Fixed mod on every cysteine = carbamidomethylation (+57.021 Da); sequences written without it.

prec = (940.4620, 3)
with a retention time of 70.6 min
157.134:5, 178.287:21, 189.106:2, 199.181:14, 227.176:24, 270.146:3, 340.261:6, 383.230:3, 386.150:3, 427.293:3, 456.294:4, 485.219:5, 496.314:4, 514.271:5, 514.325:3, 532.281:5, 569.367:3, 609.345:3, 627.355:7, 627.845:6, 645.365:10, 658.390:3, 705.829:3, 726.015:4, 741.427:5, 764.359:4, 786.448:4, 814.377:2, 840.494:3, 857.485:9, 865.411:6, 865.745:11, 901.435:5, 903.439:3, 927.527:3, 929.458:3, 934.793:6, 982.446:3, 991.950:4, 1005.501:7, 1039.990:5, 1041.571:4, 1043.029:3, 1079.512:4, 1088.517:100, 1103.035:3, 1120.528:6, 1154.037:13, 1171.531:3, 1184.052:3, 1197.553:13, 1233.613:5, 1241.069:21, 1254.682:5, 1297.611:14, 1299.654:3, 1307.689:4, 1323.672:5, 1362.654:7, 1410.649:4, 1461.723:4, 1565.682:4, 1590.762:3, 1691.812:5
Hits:
1. ASYTM[Oxidation]EFLKYDEAPSNVAQAVIEAR [uncertain]
Fragment matches: 627.845 (y12++), 658.390 (y6), 786.448 (y7), 857.485 (y8), 1254.682 (y12), 1565.682 (b13)

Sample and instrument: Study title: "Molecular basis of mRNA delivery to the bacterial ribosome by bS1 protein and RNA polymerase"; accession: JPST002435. The specimen is from Escherichia coli. Recorded for this sample: fraction: peptide SEC fraction 7. The protein sample was treated with trypsin for digestion. Precursors were fragmented using HCD; instrument: Orbitrap Fusion Lumos.